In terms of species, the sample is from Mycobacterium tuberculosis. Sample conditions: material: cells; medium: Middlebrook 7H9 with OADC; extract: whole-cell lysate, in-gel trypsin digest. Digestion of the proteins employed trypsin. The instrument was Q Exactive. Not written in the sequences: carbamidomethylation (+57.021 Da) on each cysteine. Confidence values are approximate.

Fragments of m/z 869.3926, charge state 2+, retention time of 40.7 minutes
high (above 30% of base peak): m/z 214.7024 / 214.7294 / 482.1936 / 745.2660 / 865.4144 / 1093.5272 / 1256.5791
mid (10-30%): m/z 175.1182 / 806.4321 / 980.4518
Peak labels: y1 (175.1182) | b5 (482.1936) | y7 (865.4144) | y8 (980.4518) | y9 (1093.5272) | y10 (1256.5791)
ID: ETGGHYLDQFTNAER
Probability: 0.90
Formula: C74H108N22O27
Bond coverage: 5 of 14
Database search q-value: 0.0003
Source protein: L-cysteine desulfhydrase Cds1 (cds1, O69652)